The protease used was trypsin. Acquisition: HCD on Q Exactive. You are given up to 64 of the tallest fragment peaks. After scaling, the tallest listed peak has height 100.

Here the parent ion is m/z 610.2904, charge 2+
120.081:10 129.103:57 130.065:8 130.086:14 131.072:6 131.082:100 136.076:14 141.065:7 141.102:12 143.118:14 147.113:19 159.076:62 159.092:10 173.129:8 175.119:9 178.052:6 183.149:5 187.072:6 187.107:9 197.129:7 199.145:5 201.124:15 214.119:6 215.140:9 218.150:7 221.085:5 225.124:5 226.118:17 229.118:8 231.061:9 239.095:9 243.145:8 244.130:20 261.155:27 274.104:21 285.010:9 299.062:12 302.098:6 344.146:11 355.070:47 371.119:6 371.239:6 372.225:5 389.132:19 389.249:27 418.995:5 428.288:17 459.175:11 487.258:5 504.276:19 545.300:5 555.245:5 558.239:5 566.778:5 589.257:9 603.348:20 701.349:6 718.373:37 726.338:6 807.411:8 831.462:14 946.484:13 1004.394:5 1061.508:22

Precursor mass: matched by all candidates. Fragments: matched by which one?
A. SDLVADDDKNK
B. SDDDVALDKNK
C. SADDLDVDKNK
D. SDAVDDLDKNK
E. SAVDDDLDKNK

Answer C: SADDLDVDKNK.

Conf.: 99%
Fragment annotation: 131.082 a2 | 159.076 b2 | 129.103 y1-H2O | 718.373 y6 | 389.249 y3 | 261.155 y2 | 1061.508 y9 | 274.104 b3 | 603.348 y5 | 244.130 y2-NH3 | 389.132 b4 | 504.276 y4 | 147.113 y1 | 201.124 internal-DL-CO | 130.086 y1-NH3 | 831.462 y7 | 946.484 y8 | 344.146 internal-DDL | 459.175 internal-DDLD | 231.061 internal-DD | 243.145 y2-H2O | 229.118 internal-DL | 141.065 b2-H2O | 701.349 y6-NH3 | 302.098 internal-ADD | 371.239 y3-H2O | 187.072 internal-AD | 371.119 b4-H2O | 487.258 y4-NH3 | 566.778 y10++ | 372.225 y3-NH3